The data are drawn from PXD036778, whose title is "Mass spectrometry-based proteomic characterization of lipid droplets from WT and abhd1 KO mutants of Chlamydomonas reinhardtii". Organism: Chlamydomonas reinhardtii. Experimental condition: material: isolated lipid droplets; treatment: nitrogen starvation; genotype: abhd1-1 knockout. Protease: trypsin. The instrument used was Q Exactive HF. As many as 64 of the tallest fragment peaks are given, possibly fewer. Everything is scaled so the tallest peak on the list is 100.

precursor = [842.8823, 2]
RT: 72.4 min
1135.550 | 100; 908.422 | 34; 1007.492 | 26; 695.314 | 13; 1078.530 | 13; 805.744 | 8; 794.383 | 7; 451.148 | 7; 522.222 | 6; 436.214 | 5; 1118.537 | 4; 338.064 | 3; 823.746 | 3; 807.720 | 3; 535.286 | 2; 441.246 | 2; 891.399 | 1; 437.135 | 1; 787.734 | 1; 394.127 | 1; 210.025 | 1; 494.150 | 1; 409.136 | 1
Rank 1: LC[+47.9847]EGVGAVNVC[+57.0215]VSSSR
Estimated confidence: probable, 85%
Other contenders: -
Chemical formula: C65H113N21O27S2
Precursor error: -3.3 ppm
Matched intensity: 87%
Bond coverage: 10 of 15
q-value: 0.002
Measured neutral mass: 1683.750 Da
Fragment assignments:
m/z 1135.550: y11
m/z 908.422: y8
m/z 1007.492: y9
m/z 695.314: y6
m/z 1078.530: y10
m/z 794.383: y7
m/z 451.148: b4
m/z 436.214: y4
m/z 338.064: int C[+47.9847]EG
m/z 535.286: y5
m/z 437.135: int C[+47.9847]EGV
m/z 394.127: b3